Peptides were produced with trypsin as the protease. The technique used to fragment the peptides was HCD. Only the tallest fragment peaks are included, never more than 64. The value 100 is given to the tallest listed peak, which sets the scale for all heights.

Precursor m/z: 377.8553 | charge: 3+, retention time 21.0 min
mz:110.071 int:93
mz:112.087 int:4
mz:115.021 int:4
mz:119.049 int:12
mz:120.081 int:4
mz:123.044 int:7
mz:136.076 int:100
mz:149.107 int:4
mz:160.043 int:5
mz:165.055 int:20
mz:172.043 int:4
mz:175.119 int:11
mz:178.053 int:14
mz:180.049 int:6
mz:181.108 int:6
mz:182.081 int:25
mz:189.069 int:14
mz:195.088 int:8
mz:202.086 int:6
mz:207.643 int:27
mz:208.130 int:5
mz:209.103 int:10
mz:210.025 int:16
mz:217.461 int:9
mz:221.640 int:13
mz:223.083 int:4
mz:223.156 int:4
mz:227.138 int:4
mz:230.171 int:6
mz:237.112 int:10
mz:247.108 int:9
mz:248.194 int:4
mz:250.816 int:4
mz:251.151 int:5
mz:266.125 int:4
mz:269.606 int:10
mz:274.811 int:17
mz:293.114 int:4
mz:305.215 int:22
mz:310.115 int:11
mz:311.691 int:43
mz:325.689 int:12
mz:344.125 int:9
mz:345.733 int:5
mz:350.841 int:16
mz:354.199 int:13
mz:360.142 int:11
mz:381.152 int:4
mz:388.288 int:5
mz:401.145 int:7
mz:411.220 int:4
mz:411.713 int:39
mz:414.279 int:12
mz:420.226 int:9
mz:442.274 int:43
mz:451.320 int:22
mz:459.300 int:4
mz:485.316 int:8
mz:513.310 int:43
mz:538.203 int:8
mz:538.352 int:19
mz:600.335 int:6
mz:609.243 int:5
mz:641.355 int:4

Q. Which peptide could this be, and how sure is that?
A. [TMTpro]-HAHGDQY
Reliability: 0.98
Could also be: n/a

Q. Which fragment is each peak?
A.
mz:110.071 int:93 Imm-H
mz:112.087 int:4 n/a
mz:115.021 int:4 n/a
mz:119.049 int:12 n/a
mz:120.081 int:4 n/a
mz:123.044 int:7 n/a
mz:136.076 int:100 Imm-Y
mz:149.107 int:4 n/a
mz:160.043 int:5 n/a
mz:165.055 int:20 n/a
mz:172.043 int:4 n/a
mz:175.119 int:11 n/a
mz:178.053 int:14 n/a
mz:180.049 int:6 n/a
mz:181.108 int:6 internal AH-CO
mz:182.081 int:25 y1
mz:189.069 int:14 n/a
mz:195.088 int:8 internal HG
mz:202.086 int:6 n/a
mz:207.643 int:27 n/a
mz:208.130 int:5 n/a
mz:209.103 int:10 internal AH
mz:210.025 int:16 n/a
mz:217.461 int:9 n/a
mz:221.640 int:13 b1++
mz:223.083 int:4 n/a
mz:223.156 int:4 n/a
mz:227.138 int:4 n/a
mz:230.171 int:6 n/a
mz:237.112 int:10 n/a
mz:247.108 int:9 n/a
mz:248.194 int:4 n/a
mz:250.816 int:4 n/a
mz:251.151 int:5 n/a
mz:266.125 int:4 internal AHG
mz:269.606 int:10 n/a
mz:274.811 int:17 n/a
mz:293.114 int:4 y2-NH3
mz:305.215 int:22 cleaved tag
mz:310.115 int:11 internal HGD
mz:311.691 int:43 n/a
mz:325.689 int:12 b3++
mz:344.125 int:9 n/a
mz:345.733 int:5 n/a
mz:350.841 int:16 n/a
mz:354.199 int:13 b4++
mz:360.142 int:11 n/a
mz:381.152 int:4 internal AHGD
mz:388.288 int:5 n/a
mz:401.145 int:7 n/a
mz:411.220 int:4 n/a
mz:411.713 int:39 b5++
mz:414.279 int:12 a1
mz:420.226 int:9 n/a
mz:442.274 int:43 b1
mz:451.320 int:22 n/a
mz:459.300 int:4 n/a
mz:485.316 int:8 a2
mz:513.310 int:43 b2
mz:538.203 int:8 n/a
mz:538.352 int:19 n/a
mz:600.335 int:6 n/a
mz:609.243 int:5 n/a
mz:641.355 int:4 n/a

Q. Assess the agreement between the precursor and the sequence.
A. m/z calculated: 377.8549. Resulting error: +1.0 ppm.

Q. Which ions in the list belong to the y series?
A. y1.